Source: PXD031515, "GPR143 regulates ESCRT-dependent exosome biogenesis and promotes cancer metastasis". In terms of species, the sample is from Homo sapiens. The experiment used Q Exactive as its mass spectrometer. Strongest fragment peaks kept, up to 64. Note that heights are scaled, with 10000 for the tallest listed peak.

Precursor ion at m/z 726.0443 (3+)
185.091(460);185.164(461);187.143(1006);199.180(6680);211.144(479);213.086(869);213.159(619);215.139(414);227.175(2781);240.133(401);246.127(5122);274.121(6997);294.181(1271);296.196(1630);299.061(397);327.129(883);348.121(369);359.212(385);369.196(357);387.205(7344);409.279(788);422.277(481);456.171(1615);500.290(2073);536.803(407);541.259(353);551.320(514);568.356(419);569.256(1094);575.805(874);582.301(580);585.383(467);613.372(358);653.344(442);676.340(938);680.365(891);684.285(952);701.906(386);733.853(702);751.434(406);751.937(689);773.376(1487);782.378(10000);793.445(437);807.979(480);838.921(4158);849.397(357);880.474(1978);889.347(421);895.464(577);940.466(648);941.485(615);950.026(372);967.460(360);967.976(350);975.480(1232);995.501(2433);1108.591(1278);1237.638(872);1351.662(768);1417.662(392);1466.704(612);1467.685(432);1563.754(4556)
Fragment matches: internal PD-CO at 185.091 | a2+ at 199.180 | internal LP at 211.144 | internal PD at 213.086 | b2+ at 227.175 | internal LC[Carbamidomethyl]-CO at 246.127 | internal LC[Carbamidomethyl] at 274.121 | y2+ at 294.181 | internal PDN at 327.129 | a3+ at 359.212 | b3-H2O+ at 369.196 | b3+ at 387.205 | y3+ at 422.277 | internal PDNE at 456.171 | b4+ at 500.290 | y4+ at 551.320 | internal PDNEL at 569.256 | a5+ at 585.383 | b5+ at 613.372 | y11++ at 676.340 | y5+ at 680.365 | internal PDNELD at 684.285 | y12++ at 733.853 | y13-H2O++ at 773.376 | y13++ at 782.378 | y6+ at 793.445 | y14++ at 838.921 | y7+ at 880.474 | y15++ at 895.464 | y16++ at 975.480 | y8+ at 995.501 | y9+ at 1108.591 | y10+ at 1237.638 | y11+ at 1351.662 | y12+ at 1466.704 | y12+ 13C at 1467.685 | y13+ at 1563.754
Match: LLC[Carbamidomethyl]LLPDNELDSLEEKFK
Probability correct: 0.99
Chemical formula: C97H158N22O32S
Intensity explained: 84%
Bond coverage: 15 of 17
Species: Homo sapiens
Order taken from the database: F17-K18